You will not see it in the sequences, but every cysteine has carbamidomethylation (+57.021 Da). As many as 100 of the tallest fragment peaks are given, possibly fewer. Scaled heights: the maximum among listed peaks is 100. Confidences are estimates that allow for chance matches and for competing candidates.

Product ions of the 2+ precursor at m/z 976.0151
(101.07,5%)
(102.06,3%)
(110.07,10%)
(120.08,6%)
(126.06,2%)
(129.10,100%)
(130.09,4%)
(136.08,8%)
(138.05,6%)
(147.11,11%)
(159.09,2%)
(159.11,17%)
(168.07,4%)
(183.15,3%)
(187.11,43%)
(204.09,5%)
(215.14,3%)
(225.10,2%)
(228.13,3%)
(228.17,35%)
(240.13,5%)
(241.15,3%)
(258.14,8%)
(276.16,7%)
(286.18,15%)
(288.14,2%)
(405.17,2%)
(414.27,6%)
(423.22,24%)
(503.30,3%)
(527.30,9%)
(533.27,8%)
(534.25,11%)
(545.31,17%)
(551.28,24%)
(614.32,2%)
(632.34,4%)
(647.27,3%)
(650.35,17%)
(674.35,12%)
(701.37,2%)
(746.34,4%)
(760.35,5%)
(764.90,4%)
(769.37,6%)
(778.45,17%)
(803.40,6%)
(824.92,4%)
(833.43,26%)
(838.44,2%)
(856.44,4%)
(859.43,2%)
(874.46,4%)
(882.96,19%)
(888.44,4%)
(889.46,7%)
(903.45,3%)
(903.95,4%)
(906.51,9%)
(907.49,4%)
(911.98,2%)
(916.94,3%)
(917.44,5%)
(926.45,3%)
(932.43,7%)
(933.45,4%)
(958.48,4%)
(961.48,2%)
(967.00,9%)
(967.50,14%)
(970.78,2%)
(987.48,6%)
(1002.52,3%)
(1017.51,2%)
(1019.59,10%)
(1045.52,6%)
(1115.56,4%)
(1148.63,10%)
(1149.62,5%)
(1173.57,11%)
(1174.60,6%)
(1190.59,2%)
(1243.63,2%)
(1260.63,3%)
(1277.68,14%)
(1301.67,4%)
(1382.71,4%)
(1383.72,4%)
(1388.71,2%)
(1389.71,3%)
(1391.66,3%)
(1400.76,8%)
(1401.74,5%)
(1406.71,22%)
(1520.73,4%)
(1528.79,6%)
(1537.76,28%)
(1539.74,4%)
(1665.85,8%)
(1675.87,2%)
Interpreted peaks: 101.07 imm Q, 102.06 imm E, 120.08 imm F, 129.10 y1-H2O, 130.09 y1-NH3, 147.11 y1, 159.11 a2, 187.11 b2, 228.13 int VQ, 228.17 int VK, 258.14 y2-H2O, 276.16 y2, 286.18 b3, 405.17 int QFE, 414.27 b4, 423.22 y3, 503.30 int KVQF, 527.30 b5-H2O, 533.27 y4-H2O, 534.25 y4-NH3, 545.31 b5, 551.28 y4, 632.34 y5-H2O, 650.35 y5, 674.35 b6, 764.90 b13²⁺, 769.37 y12²⁺, 778.45 y6, 803.40 b7, 824.92 y13-NH3²⁺, 833.43 y13²⁺, 838.44 b14²⁺, 874.46 y14-NH3²⁺, 882.96 y14²⁺, 889.46 y7-NH3, 906.51 y7, 932.43 b8, 967.00 prec-H2O²⁺, 967.50 prec-NH3²⁺, 1019.59 y8, 1045.52 b9, 1148.63 y9, 1173.57 b10, 1260.63 y10-NH3, 1277.68 y10, 1301.67 b11, 1382.71 b12-H2O, 1383.72 b12-NH3, 1388.71 y11-H2O, 1406.71 y11, 1520.73 y12-NH3, 1528.79 b13, 1537.76 y12, 1665.85 y13, 1675.87 b14
Best match: SVVKMEEELQKVQFEK [firm]
Mods: none; Elemental formula: C86H143N21O28S; Theoretical neutral mass: 1950.0132 Da; Error: +1.2 ppm; Matched intensity: 80%; Cleavages seen: 14 of 15; Protein's organism: Homo sapiens; Measured neutral mass: 1950.016 Da

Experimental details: The sample originates from Homo sapiens. Experimental condition: material: ejaculated spermatozoa. The digest was prepared with trypsin. Spectra were acquired by HCD fragmentation.